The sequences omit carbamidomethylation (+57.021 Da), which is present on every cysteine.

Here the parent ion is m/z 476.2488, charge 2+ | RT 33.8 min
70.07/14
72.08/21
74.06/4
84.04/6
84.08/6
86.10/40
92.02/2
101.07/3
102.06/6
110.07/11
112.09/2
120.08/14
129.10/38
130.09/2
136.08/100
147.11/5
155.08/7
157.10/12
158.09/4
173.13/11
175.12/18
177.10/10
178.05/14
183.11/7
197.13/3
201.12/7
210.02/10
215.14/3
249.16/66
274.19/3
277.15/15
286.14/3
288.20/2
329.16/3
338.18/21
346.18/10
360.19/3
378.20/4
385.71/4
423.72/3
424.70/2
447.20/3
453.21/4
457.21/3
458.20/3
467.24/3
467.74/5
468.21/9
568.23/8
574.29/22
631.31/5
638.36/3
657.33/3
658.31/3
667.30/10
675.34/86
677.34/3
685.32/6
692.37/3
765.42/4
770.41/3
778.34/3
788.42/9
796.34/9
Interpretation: YLTVENGR (very high)
Modified residues: none
Elemental formula: C41H66N12O14
Theoretical neutral mass: 950.4821 Da
Mass error: +0.9 ppm
Matched intensity: 66%
Cleavages seen: 5 of 7
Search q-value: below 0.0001
Protein: Proansamycin X synthase (rifF, O52547)
Position in protein: 228-235
Protein's organism: Amycolatopsis mediterranei
Explained peaks:
- Imm-Y, 136.08
- y6+, 675.34
- a2+, 249.16
- Imm-L/I, 86.10
- y5+, 574.29
- Imm-V, 72.08
- y1+, 175.12
- b2+, 277.15
- TV-CO internal, 173.13
- y3+, 346.18
- y7+, 788.42
- TV-H2O internal, 183.11
- TV internal, 201.12
- Imm-E-H2O, 84.04
- Imm-E, 102.06
- precursor-NH3++, 467.74
- y1-NH3+, 158.09
- Imm-T, 74.06
- y7-H2O++, 385.71
- b3+, 378.20
- y3-NH3+, 329.16
- b3-H2O+, 360.19
- LT internal, 215.14
- y6-H2O+, 657.33
- precursor-H2O++, 467.24
- y6-NH3+, 658.31
- LT-H2O internal, 197.13
- y7-H2O+, 770.41
- y4-NH3+, 458.20
- y4-H2O+, 457.21
- Imm-R-NH3, 112.09

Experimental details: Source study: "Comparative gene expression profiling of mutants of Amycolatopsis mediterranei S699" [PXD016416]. Sample origin: Amycolatopsis mediterranei S699. The peptides come from proteins digested with trypsin. Mass spectrometer used: Q Exactive.